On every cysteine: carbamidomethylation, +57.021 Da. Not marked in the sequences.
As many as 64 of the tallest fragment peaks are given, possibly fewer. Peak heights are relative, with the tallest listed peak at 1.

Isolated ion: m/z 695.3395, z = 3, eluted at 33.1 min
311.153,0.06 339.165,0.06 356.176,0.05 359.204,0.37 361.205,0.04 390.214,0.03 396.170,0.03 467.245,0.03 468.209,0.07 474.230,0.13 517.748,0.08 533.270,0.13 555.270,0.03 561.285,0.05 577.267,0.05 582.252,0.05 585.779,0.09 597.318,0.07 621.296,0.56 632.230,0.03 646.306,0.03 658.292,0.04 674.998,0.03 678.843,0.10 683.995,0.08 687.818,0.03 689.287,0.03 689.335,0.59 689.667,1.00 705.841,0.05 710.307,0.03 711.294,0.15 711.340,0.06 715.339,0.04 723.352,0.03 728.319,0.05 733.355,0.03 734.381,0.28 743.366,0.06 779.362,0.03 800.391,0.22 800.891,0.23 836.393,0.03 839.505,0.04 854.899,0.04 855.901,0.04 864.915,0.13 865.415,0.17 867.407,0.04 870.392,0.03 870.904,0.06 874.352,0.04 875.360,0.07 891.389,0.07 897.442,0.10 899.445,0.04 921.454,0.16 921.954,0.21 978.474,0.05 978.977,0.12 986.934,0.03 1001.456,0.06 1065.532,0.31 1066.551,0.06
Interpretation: QNLENEYKPAYIFDPSR
Confidence: 0.99
Also possible: none in contention
Mods: none; Molecular formula: C94H138N24O30; Matched intensity: 80%; Cleavages seen: 13 of 16; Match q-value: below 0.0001; Order taken from the database: P9-A10, P15-R17
What each peak is:
311.153,0.06[y5(2+)] 339.165,0.06[b3-NH3] 356.176,0.05[n/a] 359.204,0.37[y3] 361.205,0.04[n/a] 390.214,0.03[n/a] 396.170,0.03[n/a] 467.245,0.03[n/a] 468.209,0.07[b4-NH3] 474.230,0.13[y4] 517.748,0.08[n/a] 533.270,0.13[y9(2+)] 555.270,0.03[n/a] 561.285,0.05[n/a] 577.267,0.05[n/a] 582.252,0.05[b5-NH3] 585.779,0.09[b10-NH3(2+)] 597.318,0.07[y10(2+)] 621.296,0.56[y5] 632.230,0.03[n/a] 646.306,0.03[n/a] 658.292,0.04[n/a] 674.998,0.03[n/a] 678.843,0.10[y11(2+)] 683.995,0.08[n/a] 687.818,0.03[n/a] 689.287,0.03[n/a] 689.335,0.59[parent-H2O(3+)] 689.667,1.00[parent-NH3(3+)] 705.841,0.05[n/a] 710.307,0.03[b6-H2O] 711.294,0.15[b6-NH3] 711.340,0.06[n/a] 715.339,0.04[n/a] 723.352,0.03[b12-H2O(2+)] 728.319,0.05[b6] 733.355,0.03[n/a] 734.381,0.28[y6] 743.366,0.06[y12(2+)] 779.362,0.03[n/a] 800.391,0.22[y13(2+)] 800.891,0.23[y13(2+)+i] 836.393,0.03[n/a] 839.505,0.04[n/a] 854.899,0.04[b14-NH3(2+)] 855.901,0.04[y14-H2O(2+)] 864.915,0.13[y14(2+)] 865.415,0.17[y14(2+)+i] 867.407,0.04[n/a] 870.392,0.03[n/a] 870.904,0.06[n/a] 874.352,0.04[b7-NH3] 875.360,0.07[n/a] 891.389,0.07[b7] 897.442,0.10[y7] 899.445,0.04[n/a] 921.454,0.16[y15(2+)] 921.954,0.21[y15(2+)+i] 978.474,0.05[y16(2+)] 978.977,0.12[n/a] 986.934,0.03[n/a] 1001.456,0.06[b8-H2O] 1065.532,0.31[y9] 1066.551,0.06[n/a]

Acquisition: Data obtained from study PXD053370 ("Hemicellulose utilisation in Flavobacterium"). Sample from Flavobacterium sp. F52. Recorded for this sample: strain: DSM2064 (UW101); material: whole cells; medium: minimal A medium with glucose. The digest was prepared with trypsin. Measurements were performed with Orbitrap Fusion as the instrument.